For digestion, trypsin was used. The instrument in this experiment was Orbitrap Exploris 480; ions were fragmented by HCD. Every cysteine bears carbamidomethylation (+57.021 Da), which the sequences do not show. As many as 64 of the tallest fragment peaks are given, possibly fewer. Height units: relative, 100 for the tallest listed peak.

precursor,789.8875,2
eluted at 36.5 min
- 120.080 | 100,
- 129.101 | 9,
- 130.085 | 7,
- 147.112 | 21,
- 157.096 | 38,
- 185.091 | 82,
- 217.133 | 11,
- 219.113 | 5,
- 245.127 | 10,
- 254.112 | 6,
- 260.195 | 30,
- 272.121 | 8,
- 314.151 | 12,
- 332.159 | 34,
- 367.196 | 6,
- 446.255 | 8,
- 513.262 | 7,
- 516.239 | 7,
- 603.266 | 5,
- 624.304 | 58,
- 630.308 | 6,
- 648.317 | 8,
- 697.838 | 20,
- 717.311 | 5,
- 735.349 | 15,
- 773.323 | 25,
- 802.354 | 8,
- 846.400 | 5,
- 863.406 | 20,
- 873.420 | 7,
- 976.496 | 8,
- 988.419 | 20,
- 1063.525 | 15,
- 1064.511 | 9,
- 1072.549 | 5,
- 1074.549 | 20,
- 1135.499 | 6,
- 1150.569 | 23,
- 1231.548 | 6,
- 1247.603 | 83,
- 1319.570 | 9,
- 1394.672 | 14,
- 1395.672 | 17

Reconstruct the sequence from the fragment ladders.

The precursor appears at m/z 789.8875 with charge 2+; its neutral mass is 1577.760 Da.

y ions in order from the C-terminus, measured from water plus a proton (19.018):
y1 147.112: +128.094 = K
y2 260.195: +113.083 = L/I
y? 446.255: +186.060 = a mass that would fit W, or A + D, or E + G
y? 648.317: +202.062 = a mass that would fit A + M, or D + S
y? 735.349: +87.032 = S
y? 863.406: +128.057 = Q
y? 976.496: +113.090 = L/I
y? 1063.525: +87.029 = S
y? 1150.569: +87.044 = S
y? 1247.603: +97.034 = P
y? 1394.672: +147.069 = F
What remains between the final y ion and the whole peptide (MH+)? 184.10 = a mass that would fit P + S

Series: b; read from: N-terminus; start: a proton (1.007):
b2 185.091: +184.084 = a mass that would fit P + S
b3 332.159: +147.068 = F
b5 516.239: +184.080 = a mass that would fit P + S
b6 603.266: +87.027 = S
b? 1319.570: +716.304 = an unassigned stretch
From the last b ion up to MH+ less water: 241.19 = a mass that would fit K + L/I

These singly charged ions give only part of the sequence: [gap 184.084]FPSSLQS[gap 202.062][gap 186.060]LK. I and L are not distinguished.

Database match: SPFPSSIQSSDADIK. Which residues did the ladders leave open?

184.084 = SP (calculated 184.085)
202.062 = SD (calculated 202.059)
186.060 = AD (calculated 186.064)
Calculated mass 1577.757 Da; observed 1577.760 Da.

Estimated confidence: near certain
Identified fragments: {"120.080": "imm F", "1247.603": "y12+", "185.091": "b2+", "624.304": "y12++", "157.096": "a2+", "332.159": "b3+", "260.195": "y2+", "1150.569": "y11+", "147.112": "y1+", "863.406": "y8+", "697.838": "y13++", "1395.672": "y13+ iso1", "1063.525": "y10+", "735.349": "y7+", "1394.672": "y13+", "314.151": "b3-H2O+", "217.133": "internal PF-CO", "245.127": "internal PF", "129.101": "y1-H2O+", "1319.570": "b13+", "976.496": "y9+", "272.121": "internal PSS", "446.255": "y4+", "648.317": "y6+", "513.262": "internal PSSIQ", "130.085": "y1-NH3+", "516.239": "b5+", "254.112": "internal PSS-H2O", "630.308": "y6-H2O+", "603.266": "b6+"}